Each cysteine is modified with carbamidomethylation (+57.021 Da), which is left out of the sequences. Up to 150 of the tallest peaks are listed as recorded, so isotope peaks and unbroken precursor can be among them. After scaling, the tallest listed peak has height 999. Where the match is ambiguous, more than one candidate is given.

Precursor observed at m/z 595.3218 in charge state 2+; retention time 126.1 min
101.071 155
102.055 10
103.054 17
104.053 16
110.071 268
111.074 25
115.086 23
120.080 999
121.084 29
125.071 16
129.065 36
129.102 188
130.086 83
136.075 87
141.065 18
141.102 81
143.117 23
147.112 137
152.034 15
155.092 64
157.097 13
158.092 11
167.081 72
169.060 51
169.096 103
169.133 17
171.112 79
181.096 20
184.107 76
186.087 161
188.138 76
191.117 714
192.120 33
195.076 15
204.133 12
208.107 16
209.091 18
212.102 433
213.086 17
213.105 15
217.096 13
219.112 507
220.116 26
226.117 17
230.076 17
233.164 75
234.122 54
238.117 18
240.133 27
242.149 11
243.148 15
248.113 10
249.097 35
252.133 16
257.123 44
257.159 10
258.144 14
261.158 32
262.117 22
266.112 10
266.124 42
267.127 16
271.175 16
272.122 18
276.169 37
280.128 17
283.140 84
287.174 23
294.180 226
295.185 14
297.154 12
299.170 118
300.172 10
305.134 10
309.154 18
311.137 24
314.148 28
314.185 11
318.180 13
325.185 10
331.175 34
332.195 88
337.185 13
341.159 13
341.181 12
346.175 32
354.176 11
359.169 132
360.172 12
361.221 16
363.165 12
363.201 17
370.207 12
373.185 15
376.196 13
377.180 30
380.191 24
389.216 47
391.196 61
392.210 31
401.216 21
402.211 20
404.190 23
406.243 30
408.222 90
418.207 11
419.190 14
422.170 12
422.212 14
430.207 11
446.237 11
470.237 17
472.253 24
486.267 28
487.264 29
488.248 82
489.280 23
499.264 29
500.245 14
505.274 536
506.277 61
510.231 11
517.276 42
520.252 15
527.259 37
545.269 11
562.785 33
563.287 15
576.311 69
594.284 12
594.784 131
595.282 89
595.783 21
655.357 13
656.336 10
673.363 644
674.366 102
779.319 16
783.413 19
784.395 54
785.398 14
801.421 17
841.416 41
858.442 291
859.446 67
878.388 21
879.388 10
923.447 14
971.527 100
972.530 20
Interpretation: AFIGQPAPNFK, confident
PTMs: none; Formula: C57H84N14O14; Calculated mass: 1188.6291 Da; Share of listed intensity explained: 77%; Backbone bonds with an ion: 9 of 10; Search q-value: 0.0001; Measured neutral mass: 1188.629 Da
What each peak is: imm. Q at 101.071; imm. F at 120.080; imm. F+i at 121.084; y1-H2O at 129.102; y1-NH3 at 130.086; internal PA-CO at 141.102; internal IG-CO at 143.117; y1 at 147.112; internal GQ-CO at 158.092; internal PA at 169.096; internal IG at 171.112; internal PN-CO at 184.107; internal GQ at 186.087; a2 at 191.117; a2+i at 192.120; internal PN at 212.102; internal PN+i at 213.105; b2 at 219.112; b2+i at 220.116; internal QP at 226.117; internal FI-CO at 233.164; internal NF-CO at 234.122; internal FI at 261.158; internal NF at 262.117; y2-H2O at 276.169; internal GQP at 283.140; y2 at 294.180; y2+i at 295.185; internal QPA at 297.154; internal IGQ at 299.170; internal IGQ+i at 300.172; b3-H2O at 314.185; internal FIG at 318.180; b3 at 332.195; y6^2 at 337.185; internal GQPA at 354.176; internal PNF at 359.169; internal PNF+i at 360.172; a4 at 361.221; internal PAPN at 380.191; b4 at 389.216; y3-NH3 at 391.196; y7^2 at 401.216; y3 at 408.222; internal APNF at 430.207; internal FIGQ at 446.237; y9^2 at 486.267; y4-H2O at 487.264; y4-NH3 at 488.248; a5 at 489.280; b5-H2O at 499.264; b5-NH3 at 500.245; y4 at 505.274; y4+i at 506.277; b5 at 517.276; internal PAPNF at 527.259; y5 at 576.311; y6-NH3 at 656.336; y6 at 673.363; y6+i at 674.366; y7-NH3 at 784.395; y7-NH3+i at 785.398; y7 at 801.421; y8-NH3 at 841.416; y8 at 858.442; y8+i at 859.446; y9 at 971.527; y9+i at 972.530

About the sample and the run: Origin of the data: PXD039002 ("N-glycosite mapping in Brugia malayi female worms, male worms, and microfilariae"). Origin (species): Brugia malayi. Recorded for this sample: material: whole worms; time: adult male; treatment: PNGase F deglycosylation in 18O water; extract: total tryptic peptides (no enrichment). Proteolysis was carried out with trypsin. Data were collected on Q Exactive.